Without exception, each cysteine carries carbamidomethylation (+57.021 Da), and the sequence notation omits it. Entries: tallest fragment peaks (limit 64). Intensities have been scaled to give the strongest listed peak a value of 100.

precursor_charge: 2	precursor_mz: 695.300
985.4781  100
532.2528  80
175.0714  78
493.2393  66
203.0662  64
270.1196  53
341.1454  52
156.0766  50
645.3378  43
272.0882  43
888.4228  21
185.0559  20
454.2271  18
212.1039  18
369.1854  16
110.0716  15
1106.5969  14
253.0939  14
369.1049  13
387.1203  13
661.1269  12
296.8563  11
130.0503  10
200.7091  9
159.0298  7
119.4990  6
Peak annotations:
ion	m/z
y1	156.0766
y2	270.1196
y3	369.1854
y4	532.2528
y5	645.3378
y7	888.4228
y8	985.4781
y8 2+	493.2393
b2	203.0662
y2-NH3	253.0939
b2-H2O	185.0559
b3-H2O	272.0882
b4-H2O	387.1203
a2	175.0714
internal-PN	212.1039
internal-PNE	341.1454
internal-PNEL	454.2271
Imm-H	110.0716
Proposed peptide: DSSDPNELYVNH
Assignment confidence: near certain
Monoisotopic mass: 1388.5844 Da | Bond coverage: 8 of 11 | Protein: DNA-directed RNA polymerases I and III subunit RPAC1 (POLR1C, O15160) | Residues: 155-166 | Protein's organism: Homo sapiens | Precursor neutral mass: 1388.585 Da | Order taken from the database: D1-S2, S3-D4, N6-E7

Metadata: This sample is of Homo sapiens origin. How were the ions fragmented? By HCD.